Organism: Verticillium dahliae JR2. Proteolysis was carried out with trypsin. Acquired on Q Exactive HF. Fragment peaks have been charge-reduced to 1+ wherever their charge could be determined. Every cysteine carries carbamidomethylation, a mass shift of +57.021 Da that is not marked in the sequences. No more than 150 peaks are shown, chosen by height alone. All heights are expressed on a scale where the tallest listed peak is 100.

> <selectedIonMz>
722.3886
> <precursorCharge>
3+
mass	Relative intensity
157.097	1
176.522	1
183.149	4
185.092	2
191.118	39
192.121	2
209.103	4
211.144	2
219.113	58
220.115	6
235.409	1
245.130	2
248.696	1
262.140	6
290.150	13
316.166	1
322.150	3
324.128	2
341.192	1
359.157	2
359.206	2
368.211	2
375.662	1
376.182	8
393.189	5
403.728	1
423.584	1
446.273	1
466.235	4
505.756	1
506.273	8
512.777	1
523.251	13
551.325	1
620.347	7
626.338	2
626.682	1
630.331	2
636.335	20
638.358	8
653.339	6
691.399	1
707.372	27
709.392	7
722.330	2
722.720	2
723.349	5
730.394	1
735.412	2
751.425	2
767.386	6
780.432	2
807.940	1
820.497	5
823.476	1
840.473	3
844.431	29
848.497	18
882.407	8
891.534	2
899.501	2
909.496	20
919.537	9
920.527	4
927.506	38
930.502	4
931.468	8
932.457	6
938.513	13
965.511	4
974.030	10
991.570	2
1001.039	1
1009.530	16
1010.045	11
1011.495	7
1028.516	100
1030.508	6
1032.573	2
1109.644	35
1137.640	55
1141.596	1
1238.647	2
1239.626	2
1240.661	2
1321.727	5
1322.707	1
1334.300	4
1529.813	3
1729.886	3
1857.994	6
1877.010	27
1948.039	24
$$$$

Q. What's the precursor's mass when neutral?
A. 2164.144 Da. Working: subtract the proton mass 1.00728 from the m/z, then multiply by 3.

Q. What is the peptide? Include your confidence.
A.
#1 FAAPSRPLSPLPSHALFNDK	very high, 99%

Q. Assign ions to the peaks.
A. y2 = 262.140 | y3 = 376.182 | y4 = 523.251 | y5 = 636.335 | y6 = 707.372 | y7 = 844.431 | y8 = 931.468 | y8++ = 466.235 | y9 = 1028.516 | y10 = 1141.596 | y11 = 1238.647 | y17++ = 938.513 | y18++ = 974.030 | b2 = 219.113 | b3 = 290.150 | b6 = 630.331 | b8 = 840.473 | b9 = 927.506 | b10++ = 512.777 | b11 = 1137.640 | b13 = 1321.727 | b15 = 1529.813 | y3-NH3 = 359.157 | y9-NH3 = 1011.495 | y9-H2O++ = 505.756 | y17-H2O = 1857.994 | y18-NH3++ = 965.511 | b9-H2O = 909.496 | a2 = 191.118 | a11 = 1109.644 | internal-PS-CO = 157.097 | internal-PL-CO = 183.149 | internal-PS = 185.092 | internal-HA = 209.103 | internal-PL = 211.144 | internal-PSH = 322.150 | internal-PSR = 341.192 | internal-PSHA = 393.189 | internal-PSHAL = 506.273 | internal-PSRPLS = 638.358 | internal-PSHALF = 653.339 | a2 13C = 192.121 | b2 13C = 220.115